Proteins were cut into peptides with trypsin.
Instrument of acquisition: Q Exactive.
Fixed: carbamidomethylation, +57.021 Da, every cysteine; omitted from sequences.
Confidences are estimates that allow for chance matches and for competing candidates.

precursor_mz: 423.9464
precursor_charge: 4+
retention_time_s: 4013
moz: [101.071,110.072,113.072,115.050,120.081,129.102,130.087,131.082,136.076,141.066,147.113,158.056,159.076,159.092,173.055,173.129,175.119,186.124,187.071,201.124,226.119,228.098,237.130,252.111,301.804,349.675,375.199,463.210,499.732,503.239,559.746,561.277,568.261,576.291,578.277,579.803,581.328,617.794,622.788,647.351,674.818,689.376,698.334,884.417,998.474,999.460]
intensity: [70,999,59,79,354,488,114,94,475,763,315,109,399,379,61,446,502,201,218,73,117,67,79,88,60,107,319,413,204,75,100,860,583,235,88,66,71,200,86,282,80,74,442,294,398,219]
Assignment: ADGTNVHNWHWAER
Estimated probability: 0.99
Competing matches: none
Formula: C74H101N25O22 | Explained intensity: 53% | Measured neutral mass: 1691.756 Da | Order not shown by the fragments: A1-D2, G3-T4, A12-E13
Assignments: 110.07 -> imm. H, 159.08 -> a2, 159.09 -> imm. W, 173.06 -> int DG, 175.12 -> y1, 187.07 -> b2, 252.11 -> int HN, 349.68 -> y5 2+, 375.20 -> y3, 499.73 -> y7 2+, 559.75 -> y8-NH3 2+, 561.28 -> y4, 568.26 -> y8 2+, 617.79 -> y9 2+, 674.82 -> y10 2+, 698.33 -> y5, 884.42 -> y6, 998.47 -> y7